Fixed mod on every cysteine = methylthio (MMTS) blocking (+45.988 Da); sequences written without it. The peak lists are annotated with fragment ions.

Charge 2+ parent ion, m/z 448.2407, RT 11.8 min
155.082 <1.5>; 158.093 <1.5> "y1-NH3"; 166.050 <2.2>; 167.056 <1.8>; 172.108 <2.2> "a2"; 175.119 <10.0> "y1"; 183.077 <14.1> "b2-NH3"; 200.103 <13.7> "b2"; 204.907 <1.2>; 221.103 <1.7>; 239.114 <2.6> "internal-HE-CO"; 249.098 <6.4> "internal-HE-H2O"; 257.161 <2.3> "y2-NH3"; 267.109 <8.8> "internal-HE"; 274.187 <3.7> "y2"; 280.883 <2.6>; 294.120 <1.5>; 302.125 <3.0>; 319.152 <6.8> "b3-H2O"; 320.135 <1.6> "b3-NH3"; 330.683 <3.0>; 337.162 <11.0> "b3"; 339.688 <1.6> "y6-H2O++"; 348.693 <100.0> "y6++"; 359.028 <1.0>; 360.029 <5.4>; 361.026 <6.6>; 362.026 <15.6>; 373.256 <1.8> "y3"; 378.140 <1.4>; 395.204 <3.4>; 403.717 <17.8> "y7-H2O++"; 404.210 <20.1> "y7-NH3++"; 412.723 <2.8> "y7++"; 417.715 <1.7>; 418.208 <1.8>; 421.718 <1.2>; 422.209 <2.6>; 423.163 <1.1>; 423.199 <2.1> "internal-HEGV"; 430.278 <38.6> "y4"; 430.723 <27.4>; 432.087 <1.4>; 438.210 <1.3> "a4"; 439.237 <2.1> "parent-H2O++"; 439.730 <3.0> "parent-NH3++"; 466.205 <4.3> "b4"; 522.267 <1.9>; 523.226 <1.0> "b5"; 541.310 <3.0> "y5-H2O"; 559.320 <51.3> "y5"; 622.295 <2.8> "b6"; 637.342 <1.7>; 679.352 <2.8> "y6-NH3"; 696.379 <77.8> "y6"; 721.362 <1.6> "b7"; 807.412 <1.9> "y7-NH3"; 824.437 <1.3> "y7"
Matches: {"AQHEGVVR": 0.99}
Chemical formula: C37H62N14O12 | Theoretical neutral mass: 894.4672 Da | Mass error: -0.4 ppm | Cleavages seen: 7 of 7 | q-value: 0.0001 | Protein match: Nuclear receptor corepressor 1 (Ncor1, Q60974) | Measured neutral mass: 894.467 Da

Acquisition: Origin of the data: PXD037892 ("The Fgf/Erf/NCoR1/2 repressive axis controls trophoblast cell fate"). Organism of origin: Mus musculus. The sample: strain: TSGFP trophoblast stem cell line; material: trophoblast stem cells; genotype: Tbl1x-3xFlag overexpression; treatment: PD0325901; dose: 3 µM; extract: anti-FLAG co-immunoprecipitation of nuclear extract, on-bead digest; method: Orbitrap Fusion Lumos. The protein sample was treated with trypsin for digestion. Acquired with HCD fragmentation.